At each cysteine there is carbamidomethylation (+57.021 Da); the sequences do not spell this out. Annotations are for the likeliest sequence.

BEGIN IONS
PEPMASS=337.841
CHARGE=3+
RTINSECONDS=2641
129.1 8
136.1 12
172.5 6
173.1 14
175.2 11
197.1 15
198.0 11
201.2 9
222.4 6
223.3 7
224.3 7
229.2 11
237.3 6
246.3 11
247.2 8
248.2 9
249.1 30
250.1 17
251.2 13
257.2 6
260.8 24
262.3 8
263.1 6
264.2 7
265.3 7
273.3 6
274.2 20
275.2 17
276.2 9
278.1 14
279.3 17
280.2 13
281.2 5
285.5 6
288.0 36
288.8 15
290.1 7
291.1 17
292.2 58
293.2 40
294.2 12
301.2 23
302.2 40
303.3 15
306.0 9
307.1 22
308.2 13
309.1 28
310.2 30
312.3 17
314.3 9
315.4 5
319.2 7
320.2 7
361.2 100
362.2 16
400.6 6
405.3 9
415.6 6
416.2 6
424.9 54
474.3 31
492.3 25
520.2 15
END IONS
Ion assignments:
  175.2 y1
  361.2 y2
  492.3 y3
  424.9 y6++
  292.2 b2
  405.3 b3
  520.2 b4
  260.8 b4++
  474.3 y3-H2O
  274.2 b2-H2O
  264.2 a2
  136.1 immonium Y
  362.2 y2 13C
Sequences that fit:
- YKLDMWR (0.99)
Modifications: none; Formula: C47H70N12O11S; Calculated monoisotopic mass: 1010.5008 Da; Explained intensity: 36%; Cleavages seen: 6 of 6; Precursor neutral mass: 1010.501 Da; Order not fixed by the main ion series: none

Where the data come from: The specimen is from Trypanosoma cruzi Dm28c. Peptides were generated by digestion with trypsin. MS used: LTQ Orbitrap XL ETD. Fragment tolerance: 0.5 m/z.